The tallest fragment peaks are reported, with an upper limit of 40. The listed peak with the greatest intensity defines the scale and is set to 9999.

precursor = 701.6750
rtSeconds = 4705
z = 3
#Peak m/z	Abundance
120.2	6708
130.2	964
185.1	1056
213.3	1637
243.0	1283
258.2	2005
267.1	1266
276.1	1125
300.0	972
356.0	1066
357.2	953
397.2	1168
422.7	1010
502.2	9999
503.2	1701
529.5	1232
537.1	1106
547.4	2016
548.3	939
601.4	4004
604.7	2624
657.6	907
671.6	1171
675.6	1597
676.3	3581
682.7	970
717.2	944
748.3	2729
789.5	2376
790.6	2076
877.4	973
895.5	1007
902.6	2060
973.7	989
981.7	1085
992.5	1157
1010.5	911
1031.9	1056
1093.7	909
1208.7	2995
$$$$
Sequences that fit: {"ILHPLGMDDTDFFVPEEK": 0.99}
Modifications: none
Molecular formula: C96H143N21O30S
Error: +0.1 ppm
Bond coverage: 8 of 17
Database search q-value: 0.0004
Precursor neutral mass: 2102.003 Da
Order not shown by the fragments: I1-M7, P15-E16, E17-K18
Peak labels:
* 502.2 = y4
* 120.2 = immonium F
* 601.4 = y5
* 1208.7 = b11
* 748.3 = y6
* 604.7 = b11 2+ or y10-H2O 2+
* 547.4 = b10 2+ or y9-H2O 2+
* 258.2 = y2-H2O
* 503.2 = y4 M+1
* 671.6 = y11 2+
* 992.5 = b9
* 276.1 = y2
* 895.5 = y7
* 877.4 = b8 or y7-H2O
* 1010.5 = y8

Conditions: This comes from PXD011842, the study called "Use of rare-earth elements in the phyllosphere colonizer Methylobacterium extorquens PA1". The origin of the sample is Methylorubrum extorquens PA1. Sample details: strain: PA1; material: bacterial cells. enzyme=trypsin. These are HCD spectra acquired on Orbitrap Fusion. The fragment scans are low resolution (about ±0.5 m/z).